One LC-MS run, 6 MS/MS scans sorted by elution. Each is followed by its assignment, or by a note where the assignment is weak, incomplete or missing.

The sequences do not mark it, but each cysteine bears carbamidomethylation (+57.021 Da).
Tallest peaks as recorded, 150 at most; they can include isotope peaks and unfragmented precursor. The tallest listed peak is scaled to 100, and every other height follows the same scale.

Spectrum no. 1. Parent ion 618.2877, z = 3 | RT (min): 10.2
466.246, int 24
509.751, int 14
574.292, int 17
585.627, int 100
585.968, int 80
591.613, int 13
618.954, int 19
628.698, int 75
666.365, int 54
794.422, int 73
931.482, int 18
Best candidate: RSSLSS(+79.97)HSHQSQIYR
Confidence in the match: very weak
Other contenders: RSSLS(+79.97)SHSHQSQIYR (very weak); RSS(+79.97)LSSHSHQSQIYR (very weak); RS(+79.97)SLSSHSHQSQIYR (very weak)
Explained peaks (top candidate): {"666.365": "y5", "794.422": "y6", "931.482": "y7", "466.246": "y7(2+)", "585.627": "p-98(3+)"}

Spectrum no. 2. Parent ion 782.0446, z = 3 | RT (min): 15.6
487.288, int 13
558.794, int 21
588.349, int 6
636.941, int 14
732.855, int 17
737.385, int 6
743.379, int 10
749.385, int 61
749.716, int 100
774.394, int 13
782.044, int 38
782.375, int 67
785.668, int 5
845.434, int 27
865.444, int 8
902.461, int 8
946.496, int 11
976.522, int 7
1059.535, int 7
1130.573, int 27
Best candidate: KGEQGGPPPKAS(+79.97)PSTAGETPSGVK
Confidence in the match: strong
PTMs: phosphorylation on S12 | Elemental formula: C96H159N28O38P | Intensity explained: 86% | Protein: Translation initiation factor eIF2B subunit delta (EIF2B4, Q9UI10) | Organism: Homo sapiens | Residues whose order the peaks leave open: K1-K10, A11-S12, P13-S14, G17-T19, P20-K24
Explained peaks: {"487.288": "y5", "774.394": "y8", "845.434": "y9", "946.496": "y10", "1130.573": "y12", "976.522": "b10", "902.461": "y20-98(2+)", "1059.535": "y23-98(2+)", "558.794": "b12-98(2+)", "749.385": "p-98(3+)", "782.044": "p(3+)", "749.716": "p-98(3+) 13C", "782.375": "p(3+) 13C"}

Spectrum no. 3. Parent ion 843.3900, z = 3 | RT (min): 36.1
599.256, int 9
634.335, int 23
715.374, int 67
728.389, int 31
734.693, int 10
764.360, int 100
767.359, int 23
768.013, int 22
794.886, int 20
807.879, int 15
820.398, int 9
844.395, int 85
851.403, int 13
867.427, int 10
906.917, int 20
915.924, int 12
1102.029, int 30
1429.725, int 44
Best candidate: VEPADSVESSPPSITHS(+79.97)PQNELK
Confidence in the match: moderate
Other contenders: VEPADSVESSPPSIT(+79.97)HSPQNELK (very weak); VEPADSVESSPPS(+79.97)ITHSPQNELK (very weak)
Protein: Zinc finger protein 800 (ZNF800, Q2TB10) | Organism: Homo sapiens
Explained peaks (top candidate): {"728.389": "y6", "764.360": "y13(2+)", "807.879": "y14(2+)", "851.403": "y15(2+)", "915.924": "y16(2+)", "599.256": "b6", "1429.725": "y13-98", "715.374": "y13-98(2+)", "906.917": "y16-18(2+)"}

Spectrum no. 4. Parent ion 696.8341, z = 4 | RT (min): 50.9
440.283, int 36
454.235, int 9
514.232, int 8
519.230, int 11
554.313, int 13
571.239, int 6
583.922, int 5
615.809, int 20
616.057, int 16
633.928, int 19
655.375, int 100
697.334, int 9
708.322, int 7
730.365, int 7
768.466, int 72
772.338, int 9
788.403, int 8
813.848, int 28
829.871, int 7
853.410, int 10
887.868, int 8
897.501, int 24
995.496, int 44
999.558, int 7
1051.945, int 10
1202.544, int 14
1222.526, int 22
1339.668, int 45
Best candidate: GSVPLSSS(+79.97)PPATHFPDETEITNPVPK
Confidence in the match: very weak
Other contenders: GSVPLS(+79.97)SSPPATHFPDETEITNPVPK (very weak); GS(+79.97)VPLSSSPPATHFPDETEITNPVPK (very weak); GSVPLSS(+79.97)SPPATHFPDETEITNPVPK (very weak)
Explained peaks (top candidate): {"440.283": "y4", "655.375": "y6", "768.466": "y7", "897.501": "y8", "1339.668": "y12", "995.496": "y18(2+)"}

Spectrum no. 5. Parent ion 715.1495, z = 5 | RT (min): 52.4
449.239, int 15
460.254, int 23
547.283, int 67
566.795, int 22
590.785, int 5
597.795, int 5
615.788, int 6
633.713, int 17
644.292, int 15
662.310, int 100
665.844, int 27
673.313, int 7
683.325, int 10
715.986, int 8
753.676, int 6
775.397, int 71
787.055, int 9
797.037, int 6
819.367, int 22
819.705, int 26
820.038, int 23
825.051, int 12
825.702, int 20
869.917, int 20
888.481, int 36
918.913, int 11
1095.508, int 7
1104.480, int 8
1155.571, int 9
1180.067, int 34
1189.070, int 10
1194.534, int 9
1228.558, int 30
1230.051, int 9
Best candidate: LHHS(+79.97)LSFSGFPSGHHQPPGGLESPLLLDSPTSR
Confidence in the match: very weak
Other contenders: LHHSLS(+79.97)FSGFPSGHHQPPGGLESPLLLDSPTSR (very weak); LHHSLSFS(+79.97)GFPSGHHQPPGGLESPLLLDSPTSR (very weak); LHHSLSFSGFPS(+79.97)GHHQPPGGLESPLLLDSPTSR (very weak)
Explained peaks (top candidate): {"460.254": "y4", "547.283": "y5", "662.310": "y6", "775.397": "y7", "888.481": "y8", "918.913": "b16(2+)", "644.292": "y6-18", "869.917": "b16-98(2+)", "1228.558": "b23-18(2+)"}

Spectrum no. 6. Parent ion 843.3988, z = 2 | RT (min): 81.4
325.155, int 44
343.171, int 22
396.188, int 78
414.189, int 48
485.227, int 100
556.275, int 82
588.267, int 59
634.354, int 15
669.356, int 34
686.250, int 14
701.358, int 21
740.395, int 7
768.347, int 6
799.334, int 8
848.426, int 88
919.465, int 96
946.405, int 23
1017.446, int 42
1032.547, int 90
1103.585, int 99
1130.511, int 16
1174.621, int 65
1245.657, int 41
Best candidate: (+42.01)-AAGTAAALAFLSQES(+79.97)R
Confidence in the match: weak
Other contenders: (+42.01)-AAGTAAALAFLS(+79.97)QESR (weak)
Protein: Nucleoplasmin-3 (NPM3, O75607) | Organism: Homo sapiens
Explained peaks (top candidate): {"686.250": "y5", "799.334": "y6", "946.405": "y7", "1017.446": "y8", "1130.511": "y9", "485.227": "b6", "556.275": "b7", "669.356": "b8", "740.395": "b9", "588.267": "y5-98", "701.358": "y6-98", "848.426": "y7-98", "919.465": "y8-98", "1032.547": "y9-98", "1103.585": "y10-98", "1174.621": "y11-98", "1245.657": "y12-98", "325.155": "b4-18", "396.188": "b5-18"}

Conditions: Sampled organism(s): Homo sapiens. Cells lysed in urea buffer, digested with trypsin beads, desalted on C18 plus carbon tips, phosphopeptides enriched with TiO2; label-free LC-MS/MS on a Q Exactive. The sample: strain: HL-60; material: acute myeloid leukaemia cell line cells; health: acute myeloid leukaemia; treatment: cytarabine; dose: 2 µM; time: 2 h; extract: phosphopeptide enrichment (TiO2). For digestion, trypsin was used. Measured on Q Exactive.